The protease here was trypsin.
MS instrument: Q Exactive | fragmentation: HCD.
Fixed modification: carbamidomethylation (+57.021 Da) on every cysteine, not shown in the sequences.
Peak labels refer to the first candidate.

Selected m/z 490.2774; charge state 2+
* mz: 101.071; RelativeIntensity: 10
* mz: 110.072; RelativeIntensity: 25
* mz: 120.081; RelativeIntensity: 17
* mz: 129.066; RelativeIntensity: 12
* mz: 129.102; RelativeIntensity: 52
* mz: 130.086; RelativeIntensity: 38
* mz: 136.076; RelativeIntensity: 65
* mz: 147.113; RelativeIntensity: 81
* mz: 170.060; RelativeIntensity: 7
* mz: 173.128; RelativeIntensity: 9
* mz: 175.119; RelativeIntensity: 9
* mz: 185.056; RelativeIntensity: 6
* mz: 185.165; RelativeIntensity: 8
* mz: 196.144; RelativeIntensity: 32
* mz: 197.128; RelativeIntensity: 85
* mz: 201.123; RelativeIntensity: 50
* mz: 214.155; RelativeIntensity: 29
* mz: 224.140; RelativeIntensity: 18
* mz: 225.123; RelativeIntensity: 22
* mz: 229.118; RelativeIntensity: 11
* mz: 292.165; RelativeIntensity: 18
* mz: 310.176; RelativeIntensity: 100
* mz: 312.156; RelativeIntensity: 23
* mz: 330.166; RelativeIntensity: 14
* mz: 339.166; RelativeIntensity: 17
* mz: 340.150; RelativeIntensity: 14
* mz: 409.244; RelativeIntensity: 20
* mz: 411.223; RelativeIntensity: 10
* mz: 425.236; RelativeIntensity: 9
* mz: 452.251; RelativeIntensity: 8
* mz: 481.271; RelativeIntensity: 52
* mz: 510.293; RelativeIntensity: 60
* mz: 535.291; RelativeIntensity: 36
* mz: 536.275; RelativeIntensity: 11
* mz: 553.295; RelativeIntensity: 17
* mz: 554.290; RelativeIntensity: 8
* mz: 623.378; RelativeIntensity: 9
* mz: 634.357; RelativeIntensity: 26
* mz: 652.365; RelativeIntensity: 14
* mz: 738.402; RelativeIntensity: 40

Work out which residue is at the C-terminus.
Lysine (K)

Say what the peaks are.
147.113 -> y1 +K, 310.176 -> y2 +Y, 409.244 -> y3 +V, 510.293 -> y4 +T, 623.378 -> y5 +I, 738.402 -> y6 +D, 129.102 -> y1-H2O, 130.086 -> y1-NH3, 292.165 -> y2-H2O, 224.140 -> b2-H2O, 225.123 -> b2-NH3, 339.166 -> b3-H2O, 340.150 -> b3-NH3, 452.251 -> b4-H2O, 553.295 -> b5-H2O, 652.365 -> b6-H2O, 101.071 -> a1, 214.155 -> a2, 481.271 -> precursor-H2O^2+, 173.128 -> int. TV-CO, 201.123 -> int. TV, 229.118 -> int. LD, 312.156 -> int. DIT-H2O, 330.166 -> int. DIT, 136.076 -> Y immonium

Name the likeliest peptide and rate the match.
QLDITVYK
Certainty: 0.99

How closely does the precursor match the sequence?
With a calculated m/z of 490.2766, the error comes to +1.7 ppm.

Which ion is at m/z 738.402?
The m/z 738.402 peak is y6, meaning the last 6 residues (DITVYK), charge 1+.